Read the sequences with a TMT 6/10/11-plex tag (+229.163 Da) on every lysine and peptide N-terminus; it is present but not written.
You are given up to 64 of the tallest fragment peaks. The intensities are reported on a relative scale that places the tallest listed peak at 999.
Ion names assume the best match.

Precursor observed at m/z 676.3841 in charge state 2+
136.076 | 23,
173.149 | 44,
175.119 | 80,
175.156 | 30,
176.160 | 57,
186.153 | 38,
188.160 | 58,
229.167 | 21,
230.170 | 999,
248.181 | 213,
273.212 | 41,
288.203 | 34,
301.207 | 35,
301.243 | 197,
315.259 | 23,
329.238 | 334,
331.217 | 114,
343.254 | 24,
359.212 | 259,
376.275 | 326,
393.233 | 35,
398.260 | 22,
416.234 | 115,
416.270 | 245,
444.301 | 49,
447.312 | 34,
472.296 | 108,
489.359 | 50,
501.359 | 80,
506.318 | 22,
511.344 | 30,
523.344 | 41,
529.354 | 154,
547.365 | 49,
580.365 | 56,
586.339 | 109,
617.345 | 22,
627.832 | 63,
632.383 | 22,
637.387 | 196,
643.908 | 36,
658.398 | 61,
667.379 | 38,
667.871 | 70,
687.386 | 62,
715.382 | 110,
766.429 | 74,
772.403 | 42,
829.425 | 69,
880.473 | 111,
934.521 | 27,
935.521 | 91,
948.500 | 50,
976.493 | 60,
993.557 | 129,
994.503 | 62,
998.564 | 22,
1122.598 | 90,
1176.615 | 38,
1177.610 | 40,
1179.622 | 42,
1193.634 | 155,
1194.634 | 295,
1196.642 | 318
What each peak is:
  376.28 y1 +K
  523.34 y2 +F
  580.37 y3 +G
  637.39 y4 +G
  766.43 y5 +E
  880.47 y6 +N
  993.56 y7 +L
  359.21 b1 +E
  472.30 b2 +L
  586.34 b3 +N
  715.38 b4 +E
  772.40 b5 +G
  829.43 b6 +G
  976.49 b7 +F
  506.32 y2-NH3
  331.22 a1
  444.30 a2
  687.39 a4
  948.50 a7
  667.38 precursor-H2O++
  667.87 precursor-NH3++
  230.17 whole tag
Possible sequences:
1) ELNEGGFK (confidence 99%)
Molecular formula: C55[13C]8H100N12[15N]2O18 | Mass error: -0.9 ppm | Backbone bonds with an ion: 7 of 7 | Source protein: Kinase (Ip6k, Q9W2E9) | Residues: 379-386 | Order not shown by the fragments: none

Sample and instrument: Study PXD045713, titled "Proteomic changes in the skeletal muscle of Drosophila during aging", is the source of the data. The origin of the sample is Drosophila melanogaster. The proteins underwent trypsin digestion. Data were collected with HCD fragmentation on Orbitrap Fusion.